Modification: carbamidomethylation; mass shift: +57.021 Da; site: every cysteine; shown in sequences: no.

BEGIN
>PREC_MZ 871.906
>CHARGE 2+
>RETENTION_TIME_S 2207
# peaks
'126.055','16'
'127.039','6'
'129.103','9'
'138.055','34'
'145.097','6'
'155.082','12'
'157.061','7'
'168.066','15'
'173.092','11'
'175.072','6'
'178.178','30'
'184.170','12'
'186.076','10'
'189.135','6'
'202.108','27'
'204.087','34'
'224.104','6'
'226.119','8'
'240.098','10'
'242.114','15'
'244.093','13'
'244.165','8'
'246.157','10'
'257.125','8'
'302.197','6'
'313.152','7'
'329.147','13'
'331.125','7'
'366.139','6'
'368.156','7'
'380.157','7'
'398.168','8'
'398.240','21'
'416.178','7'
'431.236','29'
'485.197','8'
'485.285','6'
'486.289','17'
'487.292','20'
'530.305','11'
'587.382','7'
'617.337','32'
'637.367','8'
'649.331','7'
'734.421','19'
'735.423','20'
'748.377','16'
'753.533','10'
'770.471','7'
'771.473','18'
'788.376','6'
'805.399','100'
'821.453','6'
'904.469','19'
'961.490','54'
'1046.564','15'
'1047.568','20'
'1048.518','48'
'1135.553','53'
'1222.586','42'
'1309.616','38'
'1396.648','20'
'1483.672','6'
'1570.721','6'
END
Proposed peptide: ATSSSSSSSGVGMSVGQGR[Methyl], high
Modifications: methylation on R19
Calculated mass: 1741.7901 Da
Intensity explained: 53%
Cleavages seen: 16 of 18
Protein: Lamin-B2 (Lmnb2, P21619)
Position in protein: 395-413
Order not shown by the fragments: A1-T2, G16-Q17
Fragment matches:
189.135: y1
246.157: y2
431.236: y4
530.305: y5
617.337: y6
748.377: y7
805.399: y8
904.469: y9
961.490: y10
1048.518: y11
1135.553: y12
1222.586: y13
1309.616: y14
1396.648: y15
1483.672: y16
1570.721: y17
173.092: b2
788.376: y8-NH3
155.082: b2-H2O
242.114: b3-H2O
329.147: b4-H2O
416.178: b5-H2O
145.097: a2
157.061: SS-H2O internal
175.072: SS internal

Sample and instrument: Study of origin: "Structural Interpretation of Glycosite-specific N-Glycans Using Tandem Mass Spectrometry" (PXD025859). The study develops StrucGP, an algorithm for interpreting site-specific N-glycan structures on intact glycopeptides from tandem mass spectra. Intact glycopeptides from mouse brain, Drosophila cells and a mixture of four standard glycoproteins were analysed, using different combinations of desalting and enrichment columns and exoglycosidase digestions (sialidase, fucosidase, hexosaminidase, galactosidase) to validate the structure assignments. Experimental condition: organism: Mus musculus; material: brain; treatment: hexosaminidase. Protein digestion was performed with trypsin. Instrument used: Orbitrap Fusion Lumos. Fragmentation used: HCD.